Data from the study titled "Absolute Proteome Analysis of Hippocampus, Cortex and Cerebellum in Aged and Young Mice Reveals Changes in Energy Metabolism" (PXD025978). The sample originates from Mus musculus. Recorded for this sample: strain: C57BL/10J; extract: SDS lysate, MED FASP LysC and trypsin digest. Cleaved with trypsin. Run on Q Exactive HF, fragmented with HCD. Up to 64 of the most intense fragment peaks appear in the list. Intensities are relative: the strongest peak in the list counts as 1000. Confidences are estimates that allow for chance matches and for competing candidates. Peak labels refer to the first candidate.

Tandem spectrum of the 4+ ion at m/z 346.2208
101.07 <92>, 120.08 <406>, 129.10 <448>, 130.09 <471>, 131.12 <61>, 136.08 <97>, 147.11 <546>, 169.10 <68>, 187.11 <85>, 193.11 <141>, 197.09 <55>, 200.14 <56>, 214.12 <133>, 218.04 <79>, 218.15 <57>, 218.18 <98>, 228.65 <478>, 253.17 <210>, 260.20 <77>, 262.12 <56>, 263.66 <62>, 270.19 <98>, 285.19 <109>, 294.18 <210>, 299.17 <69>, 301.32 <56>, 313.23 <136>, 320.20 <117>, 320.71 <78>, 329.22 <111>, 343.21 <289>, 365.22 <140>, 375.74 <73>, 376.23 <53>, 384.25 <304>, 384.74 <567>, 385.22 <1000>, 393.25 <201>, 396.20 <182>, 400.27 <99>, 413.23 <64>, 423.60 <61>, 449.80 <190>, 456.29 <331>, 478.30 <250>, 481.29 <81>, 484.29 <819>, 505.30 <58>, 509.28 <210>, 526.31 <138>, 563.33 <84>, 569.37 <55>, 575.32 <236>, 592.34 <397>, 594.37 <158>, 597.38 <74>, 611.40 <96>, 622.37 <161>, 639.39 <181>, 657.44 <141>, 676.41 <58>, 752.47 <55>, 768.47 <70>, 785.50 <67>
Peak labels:
147.11  y1
260.20  y2
657.44  y5
329.22  y5²⁺
785.50  y6
393.25  y6²⁺
449.80  y7²⁺
423.60  y10³⁺
270.19  b2
385.22  b3
193.11  b3²⁺
484.29  b4
597.38  b5
505.30  b8²⁺
129.10  y1-H2O
130.09  y1-NH3
320.71  y5-NH3²⁺
768.47  y6-NH3
384.74  y6-NH3²⁺
253.17  b2-NH3
456.29  a4
569.37  a5
413.23  int(QQR)
526.31  int(LQQR)
101.07  imm Q
Peptide call: LRDVLQQRLIK
Estimated confidence: near certain
PTMs: none
Formula: C61H112N20O16
Monoisotopic mass: 1380.8565 Da
Error: -1.7 ppm
Share of listed intensity explained: 52%
Bond coverage: 9 of 10
Species: Mus musculus
Order taken from the database: Q7-R8